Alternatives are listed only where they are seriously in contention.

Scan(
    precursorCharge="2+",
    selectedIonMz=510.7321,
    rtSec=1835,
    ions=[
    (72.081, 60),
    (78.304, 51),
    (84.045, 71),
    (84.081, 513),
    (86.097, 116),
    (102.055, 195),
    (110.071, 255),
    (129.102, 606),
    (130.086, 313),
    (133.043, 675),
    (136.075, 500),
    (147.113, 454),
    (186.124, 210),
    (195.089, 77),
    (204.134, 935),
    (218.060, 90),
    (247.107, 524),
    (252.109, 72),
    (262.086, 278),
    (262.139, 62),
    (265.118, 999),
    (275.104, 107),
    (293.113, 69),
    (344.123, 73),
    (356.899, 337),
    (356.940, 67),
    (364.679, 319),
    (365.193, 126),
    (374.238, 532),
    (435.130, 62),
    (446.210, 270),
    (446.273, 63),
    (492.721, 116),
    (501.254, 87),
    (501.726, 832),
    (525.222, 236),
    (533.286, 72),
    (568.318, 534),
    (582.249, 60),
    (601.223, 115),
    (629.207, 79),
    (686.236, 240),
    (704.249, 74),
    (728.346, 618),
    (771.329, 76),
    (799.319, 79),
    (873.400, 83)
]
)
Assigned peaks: 84.045: imm(E-H2O); 84.081: imm(K-NH3); 86.097: imm(L/I); 102.055: a1; 110.071: imm(H); 129.102: y1-H2O; 130.086: y1-NH3; 133.043: imm(C(cam)); 136.075: imm(Y); 147.113: y1; 186.124: y2-H2O; 195.089: internal GH; 204.134: y2; 218.060: internal C[+57.0215]G; 252.109: internal GHG; 265.118: a2; 275.104: b2-H2O; 293.113: b2; 364.679: y7^2+; 365.193: internal GHGI; 374.238: y4; 435.130: b3-H2O; 446.210: y8^2+; 501.726: precursor-H2O^2+; 568.318: y6; 629.207: b5-H2O; 686.236: b6-H2O; 704.249: b6; 728.346: y7; 799.319: b7-H2O
Plausible peptides:
#1 EYC[+57.0215]GHGIGK: near certain, 99%
Formula: C43H65N13O14S | Matched intensity: 81% | Bonds covered: 7 of 8 | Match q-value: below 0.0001 | Taxon: Pseudomonas aeruginosa | Precursor neutral mass: 1019.450 Da | Residues the ladder does not order: G4-H5

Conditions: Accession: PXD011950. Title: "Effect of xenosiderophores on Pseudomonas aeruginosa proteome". The analysed material came from Pseudomonas aeruginosa PAO1. Recorded for this sample: strain: PAO1; material: cell lysate; medium: iron-starvation medium. The proteins had been digested by trypsin. Source instrument: Q Exactive.